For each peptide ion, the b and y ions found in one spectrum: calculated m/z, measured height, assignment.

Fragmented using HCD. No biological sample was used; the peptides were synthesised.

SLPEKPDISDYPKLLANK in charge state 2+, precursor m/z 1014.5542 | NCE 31
147.113 7 y1
201.123 11 b2
261.156 18 y2
332.193 18 y3
445.277 14 y4
558.361 8 y5
737.401 6 y13²⁺
767.393 8 b7
783.509 27 y7
801.448 28 y14²⁺
914.496 62 y16²⁺
946.572 22 y8
1061.599 7 y9
1082.536 8 b10
1148.631 14 y10
1245.600 5 b11
1261.715 15 y11
1376.742 5 y12
1473.795 100 y13
1827.985 4 y16

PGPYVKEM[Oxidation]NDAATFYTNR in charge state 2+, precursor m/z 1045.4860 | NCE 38
155.081 58 b2
175.119 25 y1
252.134 35 b3
390.210 17 y3
415.198 100 b4
514.266 51 b5
553.273 10 y4
642.361 7 b6
700.341 21 y5
788.857 5 y13²⁺
801.389 17 y6
872.426 25 y7
943.463 95 y8
1058.490 8 y9
1172.533 31 y10
1448.611 8 y12
1576.706 7 y13

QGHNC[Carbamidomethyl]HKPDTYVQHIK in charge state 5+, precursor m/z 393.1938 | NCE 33
147.113 100 y1
199.132 22 y3²⁺
260.197 66 y2
312.695 21 y5²⁺
323.146 18 b3
367.643 6 b6²⁺
394.227 14 y6²⁺
397.256 84 y3
437.189 18 b4
525.314 47 y4
624.383 72 y5
734.279 34 b6
787.446 20 y6
888.494 8 y7
1003.521 7 y8